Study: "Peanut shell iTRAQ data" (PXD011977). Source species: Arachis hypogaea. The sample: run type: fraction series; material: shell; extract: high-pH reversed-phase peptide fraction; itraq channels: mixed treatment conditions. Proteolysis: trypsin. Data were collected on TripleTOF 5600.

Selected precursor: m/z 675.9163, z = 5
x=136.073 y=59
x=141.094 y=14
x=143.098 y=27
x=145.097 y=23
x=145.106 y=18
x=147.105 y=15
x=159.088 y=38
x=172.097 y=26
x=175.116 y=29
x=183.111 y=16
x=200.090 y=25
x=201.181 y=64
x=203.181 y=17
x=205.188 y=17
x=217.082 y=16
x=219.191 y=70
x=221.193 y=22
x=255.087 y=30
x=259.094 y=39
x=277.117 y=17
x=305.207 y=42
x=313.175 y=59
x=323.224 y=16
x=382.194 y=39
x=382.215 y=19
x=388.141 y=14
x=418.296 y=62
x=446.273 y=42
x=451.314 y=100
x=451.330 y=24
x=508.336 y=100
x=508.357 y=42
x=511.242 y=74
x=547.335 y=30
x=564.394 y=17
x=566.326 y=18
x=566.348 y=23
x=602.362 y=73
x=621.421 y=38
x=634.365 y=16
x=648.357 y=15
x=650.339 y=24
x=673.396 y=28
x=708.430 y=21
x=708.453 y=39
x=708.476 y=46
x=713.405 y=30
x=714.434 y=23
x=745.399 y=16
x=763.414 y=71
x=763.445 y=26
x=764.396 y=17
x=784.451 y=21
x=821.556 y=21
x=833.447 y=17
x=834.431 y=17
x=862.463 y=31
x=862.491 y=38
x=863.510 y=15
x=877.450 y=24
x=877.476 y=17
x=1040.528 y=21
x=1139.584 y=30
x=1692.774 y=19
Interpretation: [+304.2054]-IESEGGYIETWNPN[+0.9840]NQEFQC[+57.0215]AGVALSR with an M+1 precursor, 0.25; alternatively [+304.2054]-IESEGGYIETWNPN[+0.9840]N[+0.9840]QEFQC[+57.0215]AGVALSR, 0.15; alternatively [+304.2054]-IESEGGYIETWNPNNQEFQ[+0.9840]C[+57.0215]AGVALSR with an M+1 precursor, 0.05; alternatively [+304.2054]-IESEGGYIETWN[+0.9840]PNN[+0.9840]QEFQC[+57.0215]AGVALSR, 0.05; alternatively other, 0.50
Observed mass: 3374.545 Da (M+1 peak)
Interpreted peaks (first sequence): y6 at 602.362 | b4 at 763.414 | b1 at 418.296 | Imm-Y at 136.073 | y4 at 446.273 | b2 at 547.335 | y1 at 175.116 | y7 at 673.396 | b6 at 877.450 | b7 at 1040.528 | b3 at 634.365 | b4-H2O at 745.399